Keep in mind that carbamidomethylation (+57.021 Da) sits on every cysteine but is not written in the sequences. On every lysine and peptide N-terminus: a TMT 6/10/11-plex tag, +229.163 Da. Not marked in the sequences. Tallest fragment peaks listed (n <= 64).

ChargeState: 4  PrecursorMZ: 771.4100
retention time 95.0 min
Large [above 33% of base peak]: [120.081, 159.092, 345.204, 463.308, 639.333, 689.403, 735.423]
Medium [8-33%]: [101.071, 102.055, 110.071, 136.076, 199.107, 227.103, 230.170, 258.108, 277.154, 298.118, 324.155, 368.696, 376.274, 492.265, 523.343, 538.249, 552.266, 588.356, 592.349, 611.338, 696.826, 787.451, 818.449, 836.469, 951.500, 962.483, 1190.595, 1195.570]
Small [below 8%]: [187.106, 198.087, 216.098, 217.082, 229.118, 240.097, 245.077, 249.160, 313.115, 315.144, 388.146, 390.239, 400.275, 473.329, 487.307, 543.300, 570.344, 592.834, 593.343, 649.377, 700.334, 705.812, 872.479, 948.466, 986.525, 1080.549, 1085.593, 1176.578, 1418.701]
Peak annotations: 376.274 y_1, 523.343 y_2, 872.479 y_5, 986.525 y_6, 1085.593 y_7, 543.300 y_7^2+, 592.834 y_8^2+, 649.377 y_9^2+, 787.451 y_11^2+, 400.275 b_2, 487.307 b_3, 588.356 b_4, 735.423 b_5, 836.469 b_6, 951.500 b_7, 1080.549 b_8, 1195.570 b_9, 570.344 b_4-H2O, 390.239 internal-YLL, 102.055 immonium E, 110.071 immonium H, 120.081 immonium F, 136.076 immonium Y, 230.170 intact tag
Best candidate: GISTFTDEDNTVYLLVVNHPDFK (99%)
Modified residues: only the fixed ones
Molecular formula: C135[13C]8H218N30[15N]2O43
Monoisotopic mass: 3081.6065 Da
Matched intensity: 36%
Protein's organism: Canis lupus
Order taken from the database: G1-I2, N10-V12, Y13-L14, H19-D21

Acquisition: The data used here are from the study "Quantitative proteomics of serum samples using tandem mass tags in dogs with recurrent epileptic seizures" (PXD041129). Species of origin: Canis lupus. Conditions of this sample: material: serum. Protease: trypsin. Acquisition instrument: Q Exactive.